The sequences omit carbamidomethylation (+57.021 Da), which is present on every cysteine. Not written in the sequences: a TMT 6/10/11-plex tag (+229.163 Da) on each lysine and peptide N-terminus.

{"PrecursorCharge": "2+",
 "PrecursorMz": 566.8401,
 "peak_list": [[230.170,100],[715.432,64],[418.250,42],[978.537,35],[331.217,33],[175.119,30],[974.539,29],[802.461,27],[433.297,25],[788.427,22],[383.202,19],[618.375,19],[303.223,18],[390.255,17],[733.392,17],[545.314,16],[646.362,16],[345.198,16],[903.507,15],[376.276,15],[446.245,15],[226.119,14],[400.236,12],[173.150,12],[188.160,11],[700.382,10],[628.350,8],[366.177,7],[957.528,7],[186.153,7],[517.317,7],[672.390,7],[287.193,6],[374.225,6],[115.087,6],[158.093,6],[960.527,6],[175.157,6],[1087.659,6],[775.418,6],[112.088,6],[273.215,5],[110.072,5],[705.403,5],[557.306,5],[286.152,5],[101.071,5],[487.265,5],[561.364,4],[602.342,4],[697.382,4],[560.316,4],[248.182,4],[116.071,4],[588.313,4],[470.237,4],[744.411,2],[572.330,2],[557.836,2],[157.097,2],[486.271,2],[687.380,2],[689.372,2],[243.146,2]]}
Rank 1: TSPGQGK
Probability: 0.99
Other candidates: n/a
Chemical formula: C43[13C]8H87N11[15N]2O15; Monoisotopic mass: 1131.6654 Da; Error: +0.2 ppm; Intensity explained: 48%; Organism: Homo sapiens; Observed mass: 1131.666 Da; Stretches of unproven order: none
Fragment ions:
101.071	immonium Q
230.170	whole tag
303.223	a1
331.217	b1
376.276	y1
390.255	a2
400.236	b2-H2O
418.250	b2
433.297	y2
557.836	prec-H2O(2+)
572.330	b4
618.375	y4
672.390	a5
700.382	b5
715.432	y5
802.461	y6

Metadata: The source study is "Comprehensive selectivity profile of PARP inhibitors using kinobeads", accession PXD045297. The analysed material came from Homo sapiens. The sample: material: lysate mix of HEK293, K-562, HepG2 cells and placenta; method: kinobeads pull-down, TMT labelled. Protease: trypsin.